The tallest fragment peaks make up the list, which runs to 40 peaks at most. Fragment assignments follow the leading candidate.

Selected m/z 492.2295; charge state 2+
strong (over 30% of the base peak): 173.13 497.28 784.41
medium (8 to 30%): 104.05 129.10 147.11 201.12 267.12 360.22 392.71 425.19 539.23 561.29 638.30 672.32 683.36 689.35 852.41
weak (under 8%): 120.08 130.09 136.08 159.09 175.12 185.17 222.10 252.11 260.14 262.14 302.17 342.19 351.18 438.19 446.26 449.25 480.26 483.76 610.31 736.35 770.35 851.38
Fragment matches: 147.11 y1 +K | 262.14 y2 +D | 446.26 y4 +AL | 561.29 y5 +D | 689.35 y6 +Q | 852.41 y7 +Y | 129.10 y1-H2O | 130.09 y1-NH3 | 672.32 y6-NH3 | 267.12 a2 | 104.05 imm M | 136.08 imm Y
Top candidate: MYQDALDK [99%]
PTMs: none | Formula: C42H66N10O15S | Calculated mass: 982.4430 Da | Intensity explained: 24% | Bonds covered: 6 of 7 | From protein: aldehyde dehydrogenase (NAD(+)) (Celly_1128, F0RFK8)
Probable co-eluting peptide: SITWHNVK [z=2] - 201.12 b2 | 302.17 b3 | 360.22 y3 | 497.28 y4 | 683.36 y5 | 784.41 y6

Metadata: The study covers Cellulophaga lytica and Pseudosulfitobacter pseudonitzschiae. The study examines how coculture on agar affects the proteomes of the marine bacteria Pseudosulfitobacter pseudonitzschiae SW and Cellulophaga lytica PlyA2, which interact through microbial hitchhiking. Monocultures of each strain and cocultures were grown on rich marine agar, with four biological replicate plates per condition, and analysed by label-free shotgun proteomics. Experimental condition: material: cells from agar colonies; medium: RMAR agar (1.2% agar). enzyme=trypsin. Acquisition: HCD on Orbitrap Exploris 480.